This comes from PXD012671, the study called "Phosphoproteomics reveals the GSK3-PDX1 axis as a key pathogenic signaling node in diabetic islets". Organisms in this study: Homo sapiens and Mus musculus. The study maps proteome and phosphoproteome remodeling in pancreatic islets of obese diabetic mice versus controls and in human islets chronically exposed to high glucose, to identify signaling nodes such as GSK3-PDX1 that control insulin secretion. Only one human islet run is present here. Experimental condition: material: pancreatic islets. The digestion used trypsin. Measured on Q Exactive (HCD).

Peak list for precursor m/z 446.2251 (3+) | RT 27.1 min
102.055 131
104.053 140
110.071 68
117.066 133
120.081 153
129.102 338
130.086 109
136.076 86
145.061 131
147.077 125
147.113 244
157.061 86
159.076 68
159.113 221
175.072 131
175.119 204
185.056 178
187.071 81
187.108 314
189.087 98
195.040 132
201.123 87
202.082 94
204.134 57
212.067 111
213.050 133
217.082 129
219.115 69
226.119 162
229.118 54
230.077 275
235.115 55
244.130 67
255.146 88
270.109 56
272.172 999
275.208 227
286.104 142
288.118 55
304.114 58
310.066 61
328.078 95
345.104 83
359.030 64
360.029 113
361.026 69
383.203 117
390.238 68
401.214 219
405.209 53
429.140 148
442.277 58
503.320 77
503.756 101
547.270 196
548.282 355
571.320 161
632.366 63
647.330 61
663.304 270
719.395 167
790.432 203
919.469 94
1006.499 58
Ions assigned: y1 +K = 147.113; y2 +K = 275.208; y3 +D = 390.238; y4 +L = 503.320; y5 +E = 632.366; y6 +S = 719.395; y7 +A = 790.432; y8 +E = 919.469; y9 +S = 1006.499; y9^2 = 503.756; y10^2 +S = 547.270; b2 +GS = 145.061; b3 +V = 244.130; y1-H2O = 129.102; y1-NH3 = 130.086; y3-NH3^2 = 187.108; b3-H2O = 226.119; a2 = 117.066; SEA-H2O internal = 270.109; SSE-H2O internal = 286.104; SEA internal = 288.118; SSE internal = 304.114; E immonium = 102.055
Proposed peptides:
- GSVSSEASELDKK, confident
Calculated monoisotopic mass: 1335.6518 Da
Intensity explained: 35%
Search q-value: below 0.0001
From protein: E3 ubiquitin-protein ligase DTX3L (DTX3L, Q8TDB6)
Residues: 544-556
Taxon: Homo sapiens
Stretches of unproven order: G1-S2